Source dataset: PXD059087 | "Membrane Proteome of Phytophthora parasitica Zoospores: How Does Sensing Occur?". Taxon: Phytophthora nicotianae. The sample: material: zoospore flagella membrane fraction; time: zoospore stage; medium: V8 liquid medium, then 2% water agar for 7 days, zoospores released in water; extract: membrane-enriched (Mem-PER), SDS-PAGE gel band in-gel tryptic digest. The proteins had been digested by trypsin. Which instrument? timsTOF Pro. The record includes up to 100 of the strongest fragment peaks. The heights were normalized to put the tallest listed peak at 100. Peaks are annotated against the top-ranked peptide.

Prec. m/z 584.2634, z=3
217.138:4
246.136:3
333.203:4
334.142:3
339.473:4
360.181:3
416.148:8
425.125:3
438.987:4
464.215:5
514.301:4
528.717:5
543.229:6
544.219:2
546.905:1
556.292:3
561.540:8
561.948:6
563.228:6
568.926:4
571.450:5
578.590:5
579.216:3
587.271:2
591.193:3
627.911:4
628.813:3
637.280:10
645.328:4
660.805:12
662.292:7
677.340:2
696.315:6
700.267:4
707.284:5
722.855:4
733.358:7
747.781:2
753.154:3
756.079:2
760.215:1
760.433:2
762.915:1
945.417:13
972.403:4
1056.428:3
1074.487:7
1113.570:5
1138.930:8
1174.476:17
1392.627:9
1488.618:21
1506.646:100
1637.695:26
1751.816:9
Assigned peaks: 464.215 -> y4; 707.284 -> y7; 945.417 -> y9; 587.271 -> y11^2; 660.805 -> y12^2; 696.315 -> y13^2; 1506.646 -> y14; 1637.695 -> y15; 677.340 -> b6; 1056.428 -> y10-H2O; 528.717 -> y10-H2O^2; 1488.618 -> y14-H2O; 217.138 -> a2; 578.590 -> prec-NH3^3; 334.142 -> int DAF
Proposed peptide: LMDAFVEHTAGDDSSR
Confidence: 0.99
Molecular formula: C72H111N21O28S | Calculated mass: 1749.7628 Da | Matched intensity: 52% | Cleavages seen: 9 of 15 | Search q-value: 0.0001